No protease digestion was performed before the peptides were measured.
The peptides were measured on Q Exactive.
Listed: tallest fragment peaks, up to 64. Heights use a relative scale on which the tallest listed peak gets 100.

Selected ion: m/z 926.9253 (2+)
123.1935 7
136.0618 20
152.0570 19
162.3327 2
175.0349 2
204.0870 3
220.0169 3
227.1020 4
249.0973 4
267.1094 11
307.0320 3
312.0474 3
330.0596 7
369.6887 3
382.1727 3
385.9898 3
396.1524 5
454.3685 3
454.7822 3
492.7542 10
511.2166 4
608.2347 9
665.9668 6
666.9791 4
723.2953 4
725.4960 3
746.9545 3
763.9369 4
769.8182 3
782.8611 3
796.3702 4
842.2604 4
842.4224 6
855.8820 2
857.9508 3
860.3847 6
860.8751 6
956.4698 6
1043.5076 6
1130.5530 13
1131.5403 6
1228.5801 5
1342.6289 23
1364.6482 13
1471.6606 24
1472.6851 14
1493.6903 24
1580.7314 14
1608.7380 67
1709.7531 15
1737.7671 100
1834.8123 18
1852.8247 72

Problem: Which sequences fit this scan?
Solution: EDTRLNINSSPDEHEP 0.99

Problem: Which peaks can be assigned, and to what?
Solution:
y2-H2O: 227.10
internal EH-H2O: 249.10
internal EH: 267.11
y3: 382.17
internal EHE: 396.15
y4: 511.22
y5-H2O: 608.23
y6: 723.30
y14-NH3^2+: 796.37
b7: 842.42
b15-H2O^2+: 860.38
b15-NH3^2+: 860.88
b8: 956.47
b9: 1043.51
b10: 1130.55
b12: 1342.63
b13: 1471.66
a14: 1580.73
b14: 1608.74
b15: 1737.77
precursor: 1852.82

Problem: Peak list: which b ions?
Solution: b7, b8, b9, b10, b12, b13, b14 and b15.

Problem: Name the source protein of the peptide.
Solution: Bone morphogenetic protein receptor type-2 (BMPR2, Q13873), residues 854 to 869.

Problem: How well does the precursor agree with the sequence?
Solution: The computed m/z is 926.9190; the error is therefore +6.8 ppm.